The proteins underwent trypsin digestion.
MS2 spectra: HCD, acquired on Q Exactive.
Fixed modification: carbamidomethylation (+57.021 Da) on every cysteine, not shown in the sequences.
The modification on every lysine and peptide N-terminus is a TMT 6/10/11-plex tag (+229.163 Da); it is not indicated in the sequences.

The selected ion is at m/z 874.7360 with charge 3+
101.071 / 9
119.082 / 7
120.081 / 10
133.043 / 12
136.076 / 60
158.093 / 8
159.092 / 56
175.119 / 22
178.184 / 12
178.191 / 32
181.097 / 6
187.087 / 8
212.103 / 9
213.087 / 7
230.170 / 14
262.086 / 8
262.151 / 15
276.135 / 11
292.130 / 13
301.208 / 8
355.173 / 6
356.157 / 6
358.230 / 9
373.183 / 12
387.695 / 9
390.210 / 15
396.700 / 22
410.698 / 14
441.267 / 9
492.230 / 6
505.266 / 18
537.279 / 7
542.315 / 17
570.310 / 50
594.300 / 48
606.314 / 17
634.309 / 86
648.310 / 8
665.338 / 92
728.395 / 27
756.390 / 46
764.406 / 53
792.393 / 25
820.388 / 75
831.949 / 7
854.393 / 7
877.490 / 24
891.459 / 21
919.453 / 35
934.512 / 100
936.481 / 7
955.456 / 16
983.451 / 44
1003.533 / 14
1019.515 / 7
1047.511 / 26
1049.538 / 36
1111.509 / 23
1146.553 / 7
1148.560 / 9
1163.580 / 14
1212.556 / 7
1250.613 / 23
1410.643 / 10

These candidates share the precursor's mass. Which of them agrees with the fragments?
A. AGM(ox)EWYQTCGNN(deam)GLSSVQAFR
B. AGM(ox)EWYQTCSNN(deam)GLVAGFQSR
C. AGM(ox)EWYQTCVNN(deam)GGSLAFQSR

The peptide is AGM(ox)EWYQTCSNN(deam)GLVAGFQSR (B). Count of matched b and y ions: 11 for A, 21 for B and 14 for C.

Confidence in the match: confident, 99%
Assignments: 175.119 is y1 +R; 262.151 is y2 +S; 390.210 is y3 +Q; 537.279 is y4 +F; 594.300 is y5 +G; 665.338 is y6 +A; 764.406 is y7 +V; 877.490 is y8 +L; 934.512 is y9 +G; 1049.538 is y10 +N(deam); 1163.580 is y11 +N; 1250.613 is y12 +S; 1410.643 is y13 +C; 301.208 is b1 +A; 358.230 is b2 +G; 505.266 is b3 +M(ox); 634.309 is b4 +E; 820.388 is b5 +W; 983.451 is b6 +Y; 1111.509 is b7 +Q; 1212.556 is b8 +T; 158.093 is y1-NH3; 373.183 is y3-NH3; 648.310 is y6-NH3; 1146.553 is y11-NH3; 441.267 is b3-CH4SO; 570.310 is b4-CH4SO; 756.390 is b5-CH4SO; 919.453 is b6-CH4SO; 1047.511 is b7-CH4SO; 1148.560 is b8-CH4SO; 606.314 is a4; 792.393 is a5; 955.456 is a6; 262.086 is int. TC; 276.135 is int. FQ; 292.130 is int. YQ; 101.071 is imm. Q; 120.081 is imm. F; 133.043 is imm. C(cam); 136.076 is imm. Y; 159.092 is imm. W; 230.170 is intact tag